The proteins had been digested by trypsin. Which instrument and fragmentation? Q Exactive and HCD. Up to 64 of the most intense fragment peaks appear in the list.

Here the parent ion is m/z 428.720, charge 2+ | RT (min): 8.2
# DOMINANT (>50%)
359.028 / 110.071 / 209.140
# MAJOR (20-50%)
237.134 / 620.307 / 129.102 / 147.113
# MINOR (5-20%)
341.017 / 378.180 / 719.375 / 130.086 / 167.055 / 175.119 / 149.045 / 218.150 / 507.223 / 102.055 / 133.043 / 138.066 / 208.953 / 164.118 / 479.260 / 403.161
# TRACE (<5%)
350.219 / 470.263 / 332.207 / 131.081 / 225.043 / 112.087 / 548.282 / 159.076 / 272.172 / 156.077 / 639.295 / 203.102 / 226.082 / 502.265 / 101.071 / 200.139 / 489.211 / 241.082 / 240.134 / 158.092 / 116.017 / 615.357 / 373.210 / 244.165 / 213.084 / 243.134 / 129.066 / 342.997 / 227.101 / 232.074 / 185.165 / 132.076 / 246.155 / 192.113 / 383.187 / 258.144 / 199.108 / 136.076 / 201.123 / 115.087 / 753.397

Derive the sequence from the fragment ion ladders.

Since the precursor at m/z 428.720 has charge 2+, its neutral mass is 855.425 Da.

y series | from C-terminus | start H2O + H+ (19.018):
y1 147.113: +128.095 = K
y2 218.150: +71.037 = A
y3 378.180: +160.030 = C(+57.02)
y4 507.223: +129.043 = E
y5 620.307: +113.084 = L/I
y6 719.375: +99.068 = V
Gap between the last y ion and the whole peptide (MH+): 137.06 = H

b ladder (N-terminus first), start = proton (1.007):
b2 237.134: +236.127 = a gap consistent with H + V
b3 350.219: +113.085 = L/I
b4 479.260: +129.041 = E
b5 639.295: +160.035 = C(+57.02)
From: last b ion; to: whole peptide (MH+ - H2O); difference: 199.13 = a gap consistent with A + K

Peptide match HVIEC(cam)AK; calc. mass 855.427 Da. Caveat: nothing in these steps tells L from I.

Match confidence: 0.99
Assignments: immonium H 110.071 | a2+ 209.140 | b2+ 237.134 | y5+ 620.307 | y1-H2O+ 129.102 | y1+ 147.113 | y3+ 378.180 | y6+ 719.375 | y1-NH3+ 130.086 | y2+ 218.150 | y4+ 507.223 | immonium E 102.055 | immonium C(cam) 133.043 | b4+ 479.260 | internal IEC(cam) 403.161 | b3+ 350.219 | b3-H2O+ 332.207 | b5+ 639.295 | y2-H2O+ 200.139 | y4-H2O+ 489.211 | b4++ 240.134 | internal IE 243.134 | internal C(cam)A 232.074 | y2-NH3+ 201.123